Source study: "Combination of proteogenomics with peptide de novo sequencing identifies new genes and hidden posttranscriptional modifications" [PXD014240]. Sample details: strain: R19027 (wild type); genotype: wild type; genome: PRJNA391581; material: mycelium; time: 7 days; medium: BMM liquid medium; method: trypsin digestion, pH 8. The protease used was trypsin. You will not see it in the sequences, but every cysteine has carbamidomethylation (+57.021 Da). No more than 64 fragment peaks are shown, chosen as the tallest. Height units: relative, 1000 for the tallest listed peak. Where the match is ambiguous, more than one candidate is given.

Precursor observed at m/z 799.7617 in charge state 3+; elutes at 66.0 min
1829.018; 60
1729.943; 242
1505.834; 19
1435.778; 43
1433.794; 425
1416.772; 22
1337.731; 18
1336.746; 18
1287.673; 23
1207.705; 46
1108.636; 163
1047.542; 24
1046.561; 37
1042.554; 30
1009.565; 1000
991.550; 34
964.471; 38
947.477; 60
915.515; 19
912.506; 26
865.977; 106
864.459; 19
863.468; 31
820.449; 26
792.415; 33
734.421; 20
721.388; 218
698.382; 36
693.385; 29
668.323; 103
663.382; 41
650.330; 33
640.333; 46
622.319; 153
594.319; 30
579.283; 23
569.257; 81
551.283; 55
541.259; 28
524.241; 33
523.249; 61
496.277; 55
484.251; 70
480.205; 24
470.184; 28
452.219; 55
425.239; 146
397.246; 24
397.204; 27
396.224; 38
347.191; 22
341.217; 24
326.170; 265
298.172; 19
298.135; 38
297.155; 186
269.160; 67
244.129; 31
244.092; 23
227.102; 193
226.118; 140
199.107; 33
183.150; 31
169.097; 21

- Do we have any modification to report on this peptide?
  Modifications to report: none.

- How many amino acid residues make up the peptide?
  Peptide length = 24 residues.

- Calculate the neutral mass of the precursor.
  2396.263 Da, found by subtracting 1.00728 from the m/z and multiplying the difference by 3.

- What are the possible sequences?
  GDAPEVVPGAAPEVVPLTTLHAEK
Conf.: 99%

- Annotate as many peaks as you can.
  - y_3, 347.19
- y_4, 484.25
- y_6, 698.38
- y_8, 912.51
- y_9, 1009.57
- y_10, 1108.64
- y_11, 1207.71
- y_12, 1336.75
- y_13, 1433.79
- y_17, 1729.94
- y_18, 1829.02
- b_3, 244.09
- b_5, 470.18
- b_6, 569.26
- b_7, 668.32
- b_11, 964.47
- y_9-H2O, 991.55
- y_9-H2O^2+, 496.28
- y_13-NH3, 1416.77
- a_6, 541.26
- a_7, 640.33
- internal AP, 169.10
- internal PE-CO, 199.11
- internal PGA, 226.12
- internal PE, 227.10
- internal PGAA, 297.16
- internal PEV, 326.17
- internal APEV, 397.20
- internal PEVV, 425.24
- internal PGAAPE, 523.25
- internal PLTTLH, 663.38

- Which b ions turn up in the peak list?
  b3, b5, b6, b7 and b11.

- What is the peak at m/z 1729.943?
  The signal at m/z 1729.943 is annotated y_17: the last 17 residues (PGAAPEVVPLTTLHAEK), charge 1+.

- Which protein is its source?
  Apple domain-containing protein (SMACR_01266, A0A8S8ZYU2), residues 24 to 47.